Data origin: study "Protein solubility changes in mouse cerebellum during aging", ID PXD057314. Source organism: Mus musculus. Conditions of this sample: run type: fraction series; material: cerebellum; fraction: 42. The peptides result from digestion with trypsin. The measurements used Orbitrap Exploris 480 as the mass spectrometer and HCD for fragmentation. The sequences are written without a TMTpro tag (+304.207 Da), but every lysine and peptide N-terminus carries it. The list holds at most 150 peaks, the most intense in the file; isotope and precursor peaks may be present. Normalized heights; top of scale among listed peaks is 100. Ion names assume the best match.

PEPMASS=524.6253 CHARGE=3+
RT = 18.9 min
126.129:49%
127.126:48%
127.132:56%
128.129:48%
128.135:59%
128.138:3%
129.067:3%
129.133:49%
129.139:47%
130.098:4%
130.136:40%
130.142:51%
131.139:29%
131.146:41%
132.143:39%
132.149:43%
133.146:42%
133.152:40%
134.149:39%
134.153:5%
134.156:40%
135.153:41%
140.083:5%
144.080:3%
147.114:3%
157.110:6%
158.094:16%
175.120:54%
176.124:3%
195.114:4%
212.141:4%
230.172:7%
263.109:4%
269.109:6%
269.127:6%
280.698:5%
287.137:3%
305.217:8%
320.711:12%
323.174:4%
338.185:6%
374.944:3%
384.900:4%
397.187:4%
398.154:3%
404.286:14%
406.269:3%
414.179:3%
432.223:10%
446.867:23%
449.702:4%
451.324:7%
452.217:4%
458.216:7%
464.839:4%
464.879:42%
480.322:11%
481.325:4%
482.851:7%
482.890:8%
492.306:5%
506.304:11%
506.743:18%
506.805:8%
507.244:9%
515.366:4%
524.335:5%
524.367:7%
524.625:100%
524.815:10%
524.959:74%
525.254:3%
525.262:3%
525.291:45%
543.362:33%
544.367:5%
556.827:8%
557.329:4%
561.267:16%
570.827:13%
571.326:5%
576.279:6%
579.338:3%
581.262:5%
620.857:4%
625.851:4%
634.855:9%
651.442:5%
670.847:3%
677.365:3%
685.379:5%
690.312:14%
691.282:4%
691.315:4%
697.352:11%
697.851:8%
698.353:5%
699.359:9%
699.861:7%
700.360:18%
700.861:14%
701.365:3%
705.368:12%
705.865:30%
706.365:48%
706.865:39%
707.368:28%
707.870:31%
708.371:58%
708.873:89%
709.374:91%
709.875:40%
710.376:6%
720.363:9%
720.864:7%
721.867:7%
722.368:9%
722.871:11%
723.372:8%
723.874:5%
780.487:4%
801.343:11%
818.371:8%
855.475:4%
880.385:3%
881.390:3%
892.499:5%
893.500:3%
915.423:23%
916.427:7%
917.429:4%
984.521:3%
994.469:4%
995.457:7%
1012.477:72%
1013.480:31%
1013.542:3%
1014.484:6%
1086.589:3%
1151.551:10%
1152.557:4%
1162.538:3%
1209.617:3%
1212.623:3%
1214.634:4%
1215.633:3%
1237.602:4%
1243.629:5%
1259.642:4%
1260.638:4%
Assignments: 175.120 y1 +R | 432.223 y3 +QE | 561.267 y4 +E | 690.312 y5 +E | 818.371 y6 +Q | 915.423 y7 +P | 458.216 y7(2+) | 1012.477 y8 +P | 506.743 y8(2+) | 404.286 b1 +V | 280.698 b2(2+) +R | 506.304 b6(2+) | 570.827 b7(2+) +E | 634.855 b8(2+) +Q | 157.110 y1-H2O | 158.094 y1-NH3 | 287.137 y2-NH3 | 801.343 y6-NH3 | 449.702 y7-NH3(2+) | 994.469 y8-H2O | 995.457 y8-NH3 | 1151.551 y9-NH3 | 576.279 y9-NH3(2+) | 543.362 b2-NH3 | 320.711 b3-NH3(2+) | 625.851 b8-H2O(2+) | 524.625 prec(3+) | 323.174 int(PPQ) | 452.217 int(PPQE) | 581.262 int(PPQEE) | 305.217 intact tag | 126.129 reporter ion | 127.126 reporter ion | 127.132 reporter ion | 128.129 reporter ion | 128.135 reporter ion | 128.138 reporter ion | 129.133 reporter ion | 129.139 reporter ion | 130.136 reporter ion | 130.142 reporter ion | 131.139 reporter ion | 131.146 reporter ion | 132.143 reporter ion | 132.149 reporter ion | 133.146 reporter ion | 133.152 reporter ion | 134.149 reporter ion | 134.153 reporter ion | 134.156 reporter ion | 135.153 reporter ion | 176.124 y1 13C | 506.805 b6(2+) 13C | 507.244 y8(2+) 13C | 524.959 prec(3+) 13C | 525.291 prec(3+) 13C2 | 544.367 b2-NH3 13C | 571.326 b7(2+) 13C | 691.315 y5 13C | 916.427 y7 13C | 917.429 y7 13C2 | 1013.480 y8 13C | 1014.484 y8 13C2 | 1152.557 y9-NH3 13C
Proposed sequence: VRPPQEEQER
P(correct): 0.99
Formula: C60[13C]7H111N19[15N]2O22
Observed mass: 1570.854 Da
Residues the ladder does not order: none